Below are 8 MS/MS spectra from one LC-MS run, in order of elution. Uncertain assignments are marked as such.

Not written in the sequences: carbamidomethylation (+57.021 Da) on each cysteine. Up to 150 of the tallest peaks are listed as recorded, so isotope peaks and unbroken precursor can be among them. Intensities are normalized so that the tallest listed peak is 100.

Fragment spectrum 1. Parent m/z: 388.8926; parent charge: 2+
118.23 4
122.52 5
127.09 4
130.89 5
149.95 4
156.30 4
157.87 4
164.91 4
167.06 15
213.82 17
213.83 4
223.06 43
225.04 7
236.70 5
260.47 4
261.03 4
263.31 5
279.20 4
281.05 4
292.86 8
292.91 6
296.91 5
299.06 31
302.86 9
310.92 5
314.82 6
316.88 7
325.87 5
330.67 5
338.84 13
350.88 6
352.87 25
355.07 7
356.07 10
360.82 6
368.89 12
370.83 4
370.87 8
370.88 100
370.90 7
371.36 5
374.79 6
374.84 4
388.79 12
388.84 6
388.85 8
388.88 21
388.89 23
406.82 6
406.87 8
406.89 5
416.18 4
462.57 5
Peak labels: none made
Rank 1: no peptide assigned

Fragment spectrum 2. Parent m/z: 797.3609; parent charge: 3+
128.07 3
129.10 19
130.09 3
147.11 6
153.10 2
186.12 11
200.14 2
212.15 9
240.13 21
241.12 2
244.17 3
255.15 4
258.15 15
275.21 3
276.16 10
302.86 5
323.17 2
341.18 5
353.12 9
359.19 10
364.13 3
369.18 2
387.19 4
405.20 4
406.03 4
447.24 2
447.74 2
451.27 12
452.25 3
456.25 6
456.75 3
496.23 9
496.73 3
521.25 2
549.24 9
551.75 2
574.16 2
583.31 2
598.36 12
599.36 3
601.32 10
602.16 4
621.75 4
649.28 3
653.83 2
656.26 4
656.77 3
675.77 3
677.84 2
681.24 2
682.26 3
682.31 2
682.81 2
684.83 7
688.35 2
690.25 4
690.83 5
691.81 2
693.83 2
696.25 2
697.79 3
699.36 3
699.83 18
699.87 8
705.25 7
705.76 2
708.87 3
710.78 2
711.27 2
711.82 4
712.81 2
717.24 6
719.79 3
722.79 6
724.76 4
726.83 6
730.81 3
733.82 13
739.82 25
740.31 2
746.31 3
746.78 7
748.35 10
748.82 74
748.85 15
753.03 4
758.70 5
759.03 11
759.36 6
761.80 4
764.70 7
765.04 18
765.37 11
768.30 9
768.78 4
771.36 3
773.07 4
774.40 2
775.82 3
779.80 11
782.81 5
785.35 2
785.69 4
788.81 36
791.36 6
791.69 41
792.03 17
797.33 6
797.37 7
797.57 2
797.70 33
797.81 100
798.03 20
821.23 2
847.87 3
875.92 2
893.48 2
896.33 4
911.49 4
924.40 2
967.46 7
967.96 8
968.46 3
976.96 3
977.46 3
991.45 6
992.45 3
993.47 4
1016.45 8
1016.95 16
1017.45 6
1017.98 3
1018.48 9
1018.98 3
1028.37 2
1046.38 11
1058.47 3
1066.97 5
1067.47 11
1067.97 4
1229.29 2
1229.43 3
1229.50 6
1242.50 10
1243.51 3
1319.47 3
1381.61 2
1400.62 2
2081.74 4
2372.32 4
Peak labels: none made
Rank 1: not identified

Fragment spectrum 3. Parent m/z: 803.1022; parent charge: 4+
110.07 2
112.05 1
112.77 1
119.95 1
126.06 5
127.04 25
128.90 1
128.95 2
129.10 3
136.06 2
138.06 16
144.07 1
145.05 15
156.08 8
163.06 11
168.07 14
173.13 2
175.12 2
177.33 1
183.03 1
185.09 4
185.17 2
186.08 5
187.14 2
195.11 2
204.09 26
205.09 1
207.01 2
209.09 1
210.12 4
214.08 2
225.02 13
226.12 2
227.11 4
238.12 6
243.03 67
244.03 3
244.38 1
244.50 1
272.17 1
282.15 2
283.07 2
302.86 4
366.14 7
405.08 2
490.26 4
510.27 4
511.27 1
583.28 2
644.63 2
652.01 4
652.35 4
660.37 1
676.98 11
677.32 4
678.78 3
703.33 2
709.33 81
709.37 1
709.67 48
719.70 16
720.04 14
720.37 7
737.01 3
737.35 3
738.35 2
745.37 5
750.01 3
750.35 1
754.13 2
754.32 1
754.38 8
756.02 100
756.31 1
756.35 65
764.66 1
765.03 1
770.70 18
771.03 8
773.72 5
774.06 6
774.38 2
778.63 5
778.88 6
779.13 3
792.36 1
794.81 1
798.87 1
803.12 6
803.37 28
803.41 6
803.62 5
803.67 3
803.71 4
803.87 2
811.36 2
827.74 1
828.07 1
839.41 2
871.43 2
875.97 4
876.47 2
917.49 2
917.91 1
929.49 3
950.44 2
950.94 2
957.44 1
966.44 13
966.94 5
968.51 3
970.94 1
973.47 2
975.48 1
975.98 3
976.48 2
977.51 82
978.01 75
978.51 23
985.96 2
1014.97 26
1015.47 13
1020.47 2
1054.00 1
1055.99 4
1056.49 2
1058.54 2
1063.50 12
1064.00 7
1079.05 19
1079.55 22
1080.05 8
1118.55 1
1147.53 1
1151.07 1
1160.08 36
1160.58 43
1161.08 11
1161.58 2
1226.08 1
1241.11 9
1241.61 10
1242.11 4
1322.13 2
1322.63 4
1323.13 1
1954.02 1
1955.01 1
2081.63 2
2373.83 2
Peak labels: none made
Rank 1: unknown

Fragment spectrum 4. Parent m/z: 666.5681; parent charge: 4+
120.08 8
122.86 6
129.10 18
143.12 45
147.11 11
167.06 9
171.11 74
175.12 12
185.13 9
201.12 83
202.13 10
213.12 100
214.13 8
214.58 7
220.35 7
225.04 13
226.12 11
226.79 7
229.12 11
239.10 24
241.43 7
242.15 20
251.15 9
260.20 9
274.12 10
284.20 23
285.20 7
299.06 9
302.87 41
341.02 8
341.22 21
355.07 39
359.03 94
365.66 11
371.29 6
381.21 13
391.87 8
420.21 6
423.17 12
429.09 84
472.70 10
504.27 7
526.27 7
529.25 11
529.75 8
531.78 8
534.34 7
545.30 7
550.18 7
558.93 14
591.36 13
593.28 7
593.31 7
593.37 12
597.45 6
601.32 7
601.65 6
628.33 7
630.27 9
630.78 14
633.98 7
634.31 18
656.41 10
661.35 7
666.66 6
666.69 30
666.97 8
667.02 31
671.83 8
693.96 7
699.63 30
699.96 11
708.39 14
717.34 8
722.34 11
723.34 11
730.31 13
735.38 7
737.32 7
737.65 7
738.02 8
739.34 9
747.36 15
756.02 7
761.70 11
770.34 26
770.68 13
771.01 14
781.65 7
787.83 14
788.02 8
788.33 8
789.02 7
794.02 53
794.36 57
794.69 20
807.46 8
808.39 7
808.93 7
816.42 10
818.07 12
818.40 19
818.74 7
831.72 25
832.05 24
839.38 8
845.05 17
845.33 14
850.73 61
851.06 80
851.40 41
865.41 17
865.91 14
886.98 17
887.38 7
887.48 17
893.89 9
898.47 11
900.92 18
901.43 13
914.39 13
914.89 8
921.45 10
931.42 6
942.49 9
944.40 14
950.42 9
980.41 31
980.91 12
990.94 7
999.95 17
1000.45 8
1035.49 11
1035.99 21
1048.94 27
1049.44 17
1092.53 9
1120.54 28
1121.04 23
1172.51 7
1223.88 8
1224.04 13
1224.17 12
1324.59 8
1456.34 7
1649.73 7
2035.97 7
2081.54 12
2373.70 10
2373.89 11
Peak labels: none made
Rank 1: none found

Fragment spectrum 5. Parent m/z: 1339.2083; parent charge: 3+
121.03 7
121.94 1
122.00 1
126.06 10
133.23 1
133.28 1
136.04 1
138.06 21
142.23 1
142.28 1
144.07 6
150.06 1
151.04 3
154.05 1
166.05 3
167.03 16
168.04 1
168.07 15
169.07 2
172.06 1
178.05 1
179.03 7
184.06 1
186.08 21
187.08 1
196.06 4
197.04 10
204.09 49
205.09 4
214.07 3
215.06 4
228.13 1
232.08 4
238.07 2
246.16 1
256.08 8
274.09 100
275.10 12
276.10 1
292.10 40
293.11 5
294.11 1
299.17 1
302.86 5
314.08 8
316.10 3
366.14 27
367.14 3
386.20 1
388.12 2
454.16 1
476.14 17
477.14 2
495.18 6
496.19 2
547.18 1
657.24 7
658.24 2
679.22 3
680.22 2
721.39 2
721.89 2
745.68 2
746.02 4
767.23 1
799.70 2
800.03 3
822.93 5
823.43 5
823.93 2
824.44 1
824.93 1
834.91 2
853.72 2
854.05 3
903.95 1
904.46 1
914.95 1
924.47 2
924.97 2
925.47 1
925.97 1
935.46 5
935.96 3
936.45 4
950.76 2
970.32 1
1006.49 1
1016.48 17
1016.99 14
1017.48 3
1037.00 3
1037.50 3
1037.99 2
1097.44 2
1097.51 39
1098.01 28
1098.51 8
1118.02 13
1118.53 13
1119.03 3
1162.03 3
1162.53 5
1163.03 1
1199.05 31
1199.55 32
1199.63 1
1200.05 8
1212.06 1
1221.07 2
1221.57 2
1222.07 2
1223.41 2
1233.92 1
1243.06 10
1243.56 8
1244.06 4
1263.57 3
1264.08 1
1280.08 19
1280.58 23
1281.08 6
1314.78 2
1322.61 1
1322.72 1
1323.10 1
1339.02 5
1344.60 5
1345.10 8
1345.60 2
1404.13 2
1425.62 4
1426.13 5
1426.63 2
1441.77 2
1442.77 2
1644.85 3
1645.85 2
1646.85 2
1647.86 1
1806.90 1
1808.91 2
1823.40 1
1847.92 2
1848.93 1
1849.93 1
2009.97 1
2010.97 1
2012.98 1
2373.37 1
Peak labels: none made
Rank 1: no reliable match

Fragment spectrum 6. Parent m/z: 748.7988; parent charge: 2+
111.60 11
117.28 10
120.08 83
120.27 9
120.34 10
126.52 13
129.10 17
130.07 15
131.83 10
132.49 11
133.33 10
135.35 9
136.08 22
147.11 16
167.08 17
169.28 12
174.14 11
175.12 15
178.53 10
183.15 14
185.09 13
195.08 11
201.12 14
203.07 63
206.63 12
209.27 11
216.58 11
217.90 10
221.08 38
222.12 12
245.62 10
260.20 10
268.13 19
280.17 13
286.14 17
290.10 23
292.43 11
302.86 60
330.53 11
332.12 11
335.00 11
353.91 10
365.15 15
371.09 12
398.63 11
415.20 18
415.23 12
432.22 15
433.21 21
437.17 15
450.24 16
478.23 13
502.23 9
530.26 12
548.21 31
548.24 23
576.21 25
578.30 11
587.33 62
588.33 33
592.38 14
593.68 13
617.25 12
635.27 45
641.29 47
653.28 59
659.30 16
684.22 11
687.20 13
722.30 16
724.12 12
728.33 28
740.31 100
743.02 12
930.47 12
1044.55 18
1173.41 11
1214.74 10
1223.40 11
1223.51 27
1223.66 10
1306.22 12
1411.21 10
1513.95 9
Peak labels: none made
Rank 1: not identified

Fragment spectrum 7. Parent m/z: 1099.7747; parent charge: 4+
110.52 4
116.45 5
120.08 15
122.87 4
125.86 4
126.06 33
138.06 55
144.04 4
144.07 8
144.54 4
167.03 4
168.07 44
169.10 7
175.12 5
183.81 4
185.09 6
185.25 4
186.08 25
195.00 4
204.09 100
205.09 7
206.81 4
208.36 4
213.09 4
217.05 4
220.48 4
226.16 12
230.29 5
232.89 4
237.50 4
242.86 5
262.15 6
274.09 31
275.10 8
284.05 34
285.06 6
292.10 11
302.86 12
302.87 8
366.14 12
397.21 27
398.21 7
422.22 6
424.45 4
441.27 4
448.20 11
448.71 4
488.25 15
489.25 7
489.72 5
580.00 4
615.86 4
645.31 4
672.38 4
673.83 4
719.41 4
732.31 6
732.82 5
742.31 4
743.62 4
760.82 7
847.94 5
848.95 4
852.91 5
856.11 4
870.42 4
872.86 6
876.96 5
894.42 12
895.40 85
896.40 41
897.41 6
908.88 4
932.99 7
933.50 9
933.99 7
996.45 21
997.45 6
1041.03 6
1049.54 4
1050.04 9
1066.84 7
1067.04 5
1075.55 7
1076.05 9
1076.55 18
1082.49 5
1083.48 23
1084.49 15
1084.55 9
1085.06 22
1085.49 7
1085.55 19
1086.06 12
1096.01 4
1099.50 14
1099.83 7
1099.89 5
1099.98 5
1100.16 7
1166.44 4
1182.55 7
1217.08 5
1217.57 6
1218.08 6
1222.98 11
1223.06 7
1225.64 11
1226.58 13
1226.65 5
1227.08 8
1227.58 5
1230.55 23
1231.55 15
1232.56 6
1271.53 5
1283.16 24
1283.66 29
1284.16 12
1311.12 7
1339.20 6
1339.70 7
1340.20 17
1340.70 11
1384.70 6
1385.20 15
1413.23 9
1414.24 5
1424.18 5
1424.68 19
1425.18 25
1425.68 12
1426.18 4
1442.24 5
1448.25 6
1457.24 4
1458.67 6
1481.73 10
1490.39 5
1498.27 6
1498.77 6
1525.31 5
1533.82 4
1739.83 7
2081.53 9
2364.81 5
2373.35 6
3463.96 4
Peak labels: none made
Rank 1: unknown

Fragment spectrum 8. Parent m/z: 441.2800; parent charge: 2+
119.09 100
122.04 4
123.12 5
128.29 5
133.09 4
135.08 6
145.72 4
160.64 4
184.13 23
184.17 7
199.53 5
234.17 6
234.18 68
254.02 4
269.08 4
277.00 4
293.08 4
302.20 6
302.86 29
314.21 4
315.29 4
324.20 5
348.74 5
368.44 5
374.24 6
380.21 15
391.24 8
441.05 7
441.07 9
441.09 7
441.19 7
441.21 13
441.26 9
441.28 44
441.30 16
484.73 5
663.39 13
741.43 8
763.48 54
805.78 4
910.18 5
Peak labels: none made
Rank 1: none found

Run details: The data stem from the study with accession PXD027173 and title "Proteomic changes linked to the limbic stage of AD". The origin of the sample is Homo sapiens. Cryostat sections lysed in SDS/DTT, alkylated, ethanol precipitated; lysines chemically acetylated with NAS-d3 for global/acetylome, or Fe(III)-IMAC phosphopeptide enrichment; tryptic digestion; nanoLC C18 on Q Exactive HF-X, top20 or top15 DDA. The sample: material: brain tissue, entorhinal cortex; clinical group: Alzheimer's disease (Braak stage III-IV); extract: Fe(III)-IMAC phosphopeptide enrichment. Digested with trypsin. Ion dissociation was performed by HCD.